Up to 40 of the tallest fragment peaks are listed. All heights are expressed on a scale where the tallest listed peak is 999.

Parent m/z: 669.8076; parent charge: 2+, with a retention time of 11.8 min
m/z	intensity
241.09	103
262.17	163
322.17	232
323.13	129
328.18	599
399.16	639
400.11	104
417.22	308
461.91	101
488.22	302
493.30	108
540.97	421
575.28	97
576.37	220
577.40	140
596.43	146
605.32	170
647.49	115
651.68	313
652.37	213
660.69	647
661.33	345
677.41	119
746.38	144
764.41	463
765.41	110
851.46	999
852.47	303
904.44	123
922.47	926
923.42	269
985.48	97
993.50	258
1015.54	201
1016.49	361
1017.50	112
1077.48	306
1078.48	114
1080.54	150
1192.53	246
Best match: (+42.01)-SESAASSTGKEDK
Confidence in the match: 0.90
Modifications: acetylation on the N-terminus
Molecular formula: C52H87N15O26
Monoisotopic mass: 1337.5947 Da
Mass error: +4.5 ppm
Cleavages seen: 10 of 12
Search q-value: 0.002
Measured neutral mass: 1337.601 Da
Order not fixed by the main ion series: G9-E11
What each peak is: 851.46 [y8]; 922.47 [y9]; 660.69 [prec-H2O²⁺]; 399.16 [b4-H2O]; 328.18 [b3-H2O]; 764.41 [y7]; 540.97 [y11²⁺]; 417.22 [b4]; 1077.48 [b11]; 852.47 [y8 iso1]; 488.22 [b5]; 923.42 [y9 iso1]; 993.50 [y10]; 1192.53 [b12]; 576.37 [y5]; 605.32 [y12²⁺]; 262.17 [y2]; 1080.54 [y11]; 596.43 [y12-H2O²⁺]; 746.38 [y7-H2O]; 904.44 [y9-H2O]; 677.41 [y6]; 1078.48 [b11 iso1]; 765.41 [y7 iso1]; 400.11 [b4-H2O iso1]; 241.09 [b2-H2O]; 461.91 [y9²⁺]; 575.28 [b6]

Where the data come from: Recorded for this sample: run type: standard; material: synthetic tryptic peptide pool. Precursors were fragmented using CID; instrument: Orbitrap Fusion ETD. Expect fragment mass errors of up to 0.5 m/z. Sample: chemically synthesised peptides.